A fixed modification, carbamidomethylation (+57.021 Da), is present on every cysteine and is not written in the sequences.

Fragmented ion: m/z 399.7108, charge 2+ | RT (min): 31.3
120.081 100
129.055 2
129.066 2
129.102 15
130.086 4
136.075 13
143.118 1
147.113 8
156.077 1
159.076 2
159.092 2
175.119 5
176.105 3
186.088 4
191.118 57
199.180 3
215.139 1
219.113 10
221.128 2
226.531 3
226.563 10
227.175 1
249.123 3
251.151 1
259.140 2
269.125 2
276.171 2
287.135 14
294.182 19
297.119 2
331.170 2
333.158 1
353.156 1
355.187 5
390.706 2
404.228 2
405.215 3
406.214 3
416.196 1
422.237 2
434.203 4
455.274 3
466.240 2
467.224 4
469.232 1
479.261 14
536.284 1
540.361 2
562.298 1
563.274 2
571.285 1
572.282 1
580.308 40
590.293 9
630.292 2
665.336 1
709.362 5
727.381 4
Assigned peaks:
ion	m/z
F immonium	120.08
y1-H2O	129.10
y1-NH3	130.09
y1	147.11
internal TG	159.08
internal GQ	186.09
a2	191.12
b2	219.11
internal FT-CO	221.13
internal FT	249.12
internal TGQ-H2O	269.13
y2-H2O	276.17
internal TGQ	287.14
y2	294.18
internal GQF	333.16
y6-H2O^2	355.19
p-H2O^2	390.71
y3-H2O	404.23
y3-NH3	405.22
y3	422.24
internal FTGQ	434.20
y4	479.26
y5-H2O	562.30
y5	580.31
y6-H2O	709.36
y6	727.38
Proposed peptide: AFTGQFK 99%
Chemical formula: C38H55N9O10
Precursor error: -0.2 ppm
Protein: BMP family ABC transporter substrate-binding protein (CBS1_08005, A0ABX5QT34)
Protein's organism: Fervidobacterium changbaicum
Neutral mass: 797.407 Da
Termini: one end was not made by the enzyme
Order taken from the database: none

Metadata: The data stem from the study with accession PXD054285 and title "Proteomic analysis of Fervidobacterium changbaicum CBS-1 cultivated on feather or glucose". Species of origin: Fervidobacterium changbaicum. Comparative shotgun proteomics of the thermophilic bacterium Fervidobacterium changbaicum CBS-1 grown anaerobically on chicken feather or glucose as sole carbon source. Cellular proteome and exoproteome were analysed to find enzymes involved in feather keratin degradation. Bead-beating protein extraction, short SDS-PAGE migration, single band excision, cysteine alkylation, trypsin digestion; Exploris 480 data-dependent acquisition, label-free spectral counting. Recorded for this sample: strain: CBS-1; genome: CP026721. Protease used: trypsin. Instrument: Orbitrap Exploris 480.